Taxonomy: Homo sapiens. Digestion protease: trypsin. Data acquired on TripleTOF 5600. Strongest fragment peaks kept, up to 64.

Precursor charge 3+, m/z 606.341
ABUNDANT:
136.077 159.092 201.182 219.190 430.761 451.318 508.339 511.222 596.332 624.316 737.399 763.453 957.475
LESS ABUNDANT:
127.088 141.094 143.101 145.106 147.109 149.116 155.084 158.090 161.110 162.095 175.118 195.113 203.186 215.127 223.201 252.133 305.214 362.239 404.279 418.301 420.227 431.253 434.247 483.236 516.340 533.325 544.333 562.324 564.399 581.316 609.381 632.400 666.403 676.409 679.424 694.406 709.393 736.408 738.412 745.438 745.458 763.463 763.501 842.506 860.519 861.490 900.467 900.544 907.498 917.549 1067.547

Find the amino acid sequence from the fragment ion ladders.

Precursor (3+) at m/z 606.341: neutral mass 1816.001 Da.

y series | from C-terminus | start H2O + H+ (19.018):
y1 451.318: +432.300 = K(+304.21)
y2 508.339: +57.021 = G
y3 609.381: +101.042 = T
y4 666.403: +57.022 = G
y5 763.463: +97.060 = P
y6 860.519: +97.056 = P
y7 917.549: +57.030 = G
Last y ion to whole peptide (MH+): 899.46 = residues not identified by this step

b ladder, read from the N-terminal end, beginning with a proton (1.007):
b1 362.239: +361.232 = G with the terminal +304.21
b2 511.222: +148.983 = C(+45.99)
b3 624.316: +113.094 = L/I
b4 737.399: +113.083 = L/I
b5 900.467: +163.068 = Y
b6 957.475: +57.008 = G

The peptide comes out as [iTRAQ8plex]-GC[Methylthio]LLYGPPGTGK[iTRAQ8plex], calculated mass 1815.984 Da. The mass differences alone cannot distinguish L from I.

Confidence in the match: 0.90
Assignments: y1 at 451.318; y2 at 508.339; y3 at 609.381; y4 at 666.403; y5 at 763.463; y6 at 860.519; y6²⁺ at 430.761; y7 at 917.549; b1 at 362.239; b2 at 511.222; b3 at 624.316; b4 at 737.399; b5 at 900.467; b6 at 957.475; y5-H2O at 745.458; y6-H2O at 842.506; a2 at 483.236; a3 at 596.332; internal-PP at 195.113; internal-GPP at 252.133; imm Y at 136.077; cleaved tag at 305.214